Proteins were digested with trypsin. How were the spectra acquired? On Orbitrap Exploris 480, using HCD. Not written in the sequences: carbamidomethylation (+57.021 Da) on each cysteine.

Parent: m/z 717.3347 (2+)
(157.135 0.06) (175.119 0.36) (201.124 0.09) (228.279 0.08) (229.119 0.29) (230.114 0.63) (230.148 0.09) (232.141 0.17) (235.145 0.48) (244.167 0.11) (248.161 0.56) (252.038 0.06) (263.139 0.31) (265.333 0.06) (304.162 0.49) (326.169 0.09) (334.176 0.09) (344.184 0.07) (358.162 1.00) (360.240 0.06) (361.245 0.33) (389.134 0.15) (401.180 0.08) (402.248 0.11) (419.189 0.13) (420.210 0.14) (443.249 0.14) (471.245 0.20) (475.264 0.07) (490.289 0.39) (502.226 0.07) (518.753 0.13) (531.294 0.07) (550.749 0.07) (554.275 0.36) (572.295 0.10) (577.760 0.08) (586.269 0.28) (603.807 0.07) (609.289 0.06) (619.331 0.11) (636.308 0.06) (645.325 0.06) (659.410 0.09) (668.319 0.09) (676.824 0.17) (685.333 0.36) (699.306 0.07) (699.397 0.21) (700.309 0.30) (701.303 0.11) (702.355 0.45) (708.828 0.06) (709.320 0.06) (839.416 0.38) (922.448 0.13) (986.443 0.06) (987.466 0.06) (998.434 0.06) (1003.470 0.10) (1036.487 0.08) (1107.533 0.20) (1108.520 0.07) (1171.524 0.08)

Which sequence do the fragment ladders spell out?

The precursor appears at m/z 717.3347 with charge 2+; its neutral mass is 1432.655 Da.

y series, reading in from the C-terminus, initial value water plus a proton (19.018):
y1 175.119: +156.101 = R
y2 232.141: +57.022 = G
y4 402.248: +170.107 = a gap that could be A + V, or G + L/I
y5 531.294: +129.046 = E
y6 645.325: +114.031 = N
y7 702.355: +57.030 = G
y8 839.416: +137.061 = H
y9 986.443: +147.027 = M(+15.99)
y11 1171.524: +185.081 = a gap that could be A + N, or G + Q
Gap between the last y ion and the whole peptide (MH+): 262.14 = a gap that could be V + Y

From the N-terminus, the b series, with one proton (1.007) as its origin:
b2 263.139: +262.132 = a gap that could be V + Y
b3 334.176: +71.037 = A

The complement of y 986.443 lies 114.05 from b 334.176: N

From these steps alone: (262.132 Da)ANM(+15.99)HGNE(170.107 Da)GR.

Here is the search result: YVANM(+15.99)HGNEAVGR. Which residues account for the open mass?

YV weighs 262.132, for the gap of 262.132.
AV weighs 170.106, for the gap of 170.107.
Calculated mass 1432.652 Da; observed 1432.655 Da.

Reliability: 99%
Peak identities:
| m/z | ion |
|---|---|
| 175.12 | y1 |
| 232.14 | y2 |
| 402.25 | y4 |
| 531.29 | y5 |
| 645.33 | y6 |
| 702.36 | y7 |
| 839.42 | y8 |
| 420.21 | y8^2+ |
| 986.44 | y9 |
| 550.75 | y10^2+ |
| 1171.52 | y11 |
| 586.27 | y11^2+ |
| 263.14 | b2 |
| 334.18 | b3 |
| 685.33 | y7-17 |
| 922.45 | y9-64 |
| 1036.49 | y10-64 |
| 518.75 | y10-64^2+ |
| 1107.53 | y11-64 |
| 577.76 | y11-17^2+ |
| 668.32 | b6-64 |
| 235.15 | a2 |
| 708.83 | precursor-17^2+ |